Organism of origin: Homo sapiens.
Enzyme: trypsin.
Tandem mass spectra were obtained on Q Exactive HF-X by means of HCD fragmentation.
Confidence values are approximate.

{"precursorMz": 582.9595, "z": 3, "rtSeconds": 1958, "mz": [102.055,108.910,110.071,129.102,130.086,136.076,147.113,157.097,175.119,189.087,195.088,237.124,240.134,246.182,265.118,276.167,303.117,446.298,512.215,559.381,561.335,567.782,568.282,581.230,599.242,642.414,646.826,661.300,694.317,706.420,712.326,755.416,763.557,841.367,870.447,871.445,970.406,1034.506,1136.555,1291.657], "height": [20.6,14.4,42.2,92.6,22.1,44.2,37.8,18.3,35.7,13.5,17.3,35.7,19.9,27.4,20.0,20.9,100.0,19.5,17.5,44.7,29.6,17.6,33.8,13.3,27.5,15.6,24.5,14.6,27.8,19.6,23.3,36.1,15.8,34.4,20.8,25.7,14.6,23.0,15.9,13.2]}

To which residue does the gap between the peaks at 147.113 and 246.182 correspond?
For a gap of 99.069, the match is valine (V), with residue mass 99.068.

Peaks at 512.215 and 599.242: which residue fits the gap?
That is a gap of 87.027, so it matches serine (S) (residue mass 87.032).

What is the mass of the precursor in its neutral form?
It comes to 1745.857 Da, via (m/z − 1.00728) × 3.

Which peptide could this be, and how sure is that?
SETHGSLEEAM[+15.9949]LTVVK (prob. 99%)

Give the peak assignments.
y1 147.113
y2 246.182
y4 446.298
y5 559.381
y6 706.420
b5 512.215
b6 599.242
b7 712.326
b8 841.367
b9 970.406
y1-H2O 129.102
y1-NH3 130.086
b6-H2O 581.230
b7-H2O 694.317
a2 189.087
Imm-E 102.055
Imm-H 110.071